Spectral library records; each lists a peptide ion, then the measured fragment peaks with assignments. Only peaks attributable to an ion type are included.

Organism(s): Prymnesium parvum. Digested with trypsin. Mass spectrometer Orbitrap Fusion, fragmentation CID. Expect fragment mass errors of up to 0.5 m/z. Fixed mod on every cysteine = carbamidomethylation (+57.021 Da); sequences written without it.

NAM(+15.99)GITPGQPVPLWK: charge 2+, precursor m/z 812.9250
(333.21 15) [y2 or b3] (475.19 11) [a5] (486.14 6) [b5-NH3] (503.16 24) [b5] (543.33 71) [y4]
(586.32 11) [b6-H2O] (587.33 16) [b6-NH3] (604.22 33) [b6] (605.30 6) [b6 iso1] (684.27 5) [b7-NH3]
(720.31 20) [y13^2] (739.49 32) [y6] (741.33 11) [b8-NH3] (803.92 23) [p-H2O^2] (886.35 21) [b9]
(924.68 5) [y8] (1021.55 100) [y9] (1064.61 7) [b11-H2O] (1065.45 10) [b11-NH3] (1082.56 49) [b11]
(1122.62 71) [y10] (1292.74 25) [y12] (1478.72 6) [b14]
Assignment confidence: 99%

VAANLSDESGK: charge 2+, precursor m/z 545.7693
(171.15 21) [b2] (242.15 13) [b3] (291.24 10) [y3] (356.12 10) [b4] (420.21 8) [y4]
(441.34 9) [a5] (452.24 26) [b5-NH3] (453.20 9) [b5-NH3 iso1] (460.69 13) [y9^2] (469.30 38) [b5]
(470.15 5) [b5 iso1] (535.21 17) [y5] (536.77 24) [p-H2O^2] (622.33 100) [y6] (623.24 25) [y6 iso1]
(654.31 4) [b7-NH3] (671.37 5) [b7] (735.32 26) [y7] (736.36 12) [y7 iso1] (849.38 30) [y8]
(850.39 16) [y8 iso1] (920.50 58) [y9] (921.49 31) [y9 iso1] (991.55 8) [y10]
Assignment confidence: 99%

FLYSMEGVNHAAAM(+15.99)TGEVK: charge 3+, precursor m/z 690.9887
(233.22 33) [a2] (261.18 35) [b2] (424.24 9) [b3] (425.19 3) [b3 iso1] (511.26 5) [b4]
(512.18 2) [b4 iso1] (604.55 5) [y17^3] (715.26 6) [y14^2] (751.39 5) [y7] (824.85 25) [y16^2]
(906.36 100) [y17^2]
Assignment confidence: 99%

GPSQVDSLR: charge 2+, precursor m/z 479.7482
(155.06 11) [b2] (175.14 11) [y1] (214.05 4) [a3] (224.23 5) [b3-H2O] (242.07 19) [b3]
(288.25 8) [y2] (352.26 14) [b4-H2O] (370.16 27) [b4] (375.29 40) [y3] (402.77 16) [y7^2]
(451.23 29) [b5-H2O or y8^2] (469.31 34) [b5] (470.64 99) [p-H2O^2] (490.31 100) [y4] (584.38 21) [b6]
(589.30 95) [y5] (590.11 5) [y5 iso1] (717.37 27) [y6] (784.44 4) [b8] (786.40 3) [y7-H2O]
(804.42 48) [y7]
Assignment confidence: 99%

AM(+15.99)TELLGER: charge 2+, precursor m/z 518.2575
(175.11 9) [y1] (219.09 16) [b2] (304.15 4) [y2] (320.15 8) [b3] (344.19 5) [y3-NH3]
(361.17 30) [y3] (362.19 7) [y3 iso1] (431.16 4) [b4-H2O] (449.12 8) [b4] (474.30 18) [y4]
(475.21 5) [y4 iso1] (509.25 100) [p-H2O^2] (544.20 4) [b5-H2O] (562.23 6) [b5] (587.38 12) [y5]
(657.36 6) [b6-H2O] (658.37 3) [b6-H2O iso1] (675.38 15) [b6] (676.37 5) [b6 iso1] (716.35 11) [y6]
(717.37 6) [y6 iso1] (732.33 3) [b7] (800.41 2) [y7-NH3] (817.44 47) [y7] (818.44 26) [y7 iso1]
(861.43 5) [b8]
Assignment confidence: 99%